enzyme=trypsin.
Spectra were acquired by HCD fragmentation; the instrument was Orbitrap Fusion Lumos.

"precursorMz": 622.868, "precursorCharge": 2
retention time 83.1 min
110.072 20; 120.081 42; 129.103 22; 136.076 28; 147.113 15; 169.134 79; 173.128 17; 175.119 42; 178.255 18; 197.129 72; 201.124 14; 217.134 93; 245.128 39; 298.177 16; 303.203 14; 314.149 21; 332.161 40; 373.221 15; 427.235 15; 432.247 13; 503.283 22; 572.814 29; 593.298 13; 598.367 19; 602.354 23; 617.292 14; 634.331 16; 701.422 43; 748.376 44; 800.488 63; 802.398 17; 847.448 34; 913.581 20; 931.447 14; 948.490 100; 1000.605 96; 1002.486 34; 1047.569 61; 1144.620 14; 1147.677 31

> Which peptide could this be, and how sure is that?
PFSIVVVAEGVK
How sure: 0.99
Other candidates: -

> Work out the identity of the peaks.
1000.605 is y10, 217.134 is a2, 800.488 is y8, 701.422 is y7, 120.081 is Imm-F, 332.161 is b3, 245.128 is b2, 1147.677 is y11, 602.354 is y6, 503.283 is y5, 129.103 is y1-H2O, 314.149 is b3-H2O, 913.581 is y9, 173.128 is SI-CO internal, 427.235 is b4-H2O, 147.113 is y1, 303.203 is y3, 201.124 is SI internal, 432.247 is y4

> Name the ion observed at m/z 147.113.
At m/z 147.113 the ion is y1, which denotes the last residue (K), charge 1+.

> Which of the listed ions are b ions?
b2 and b3.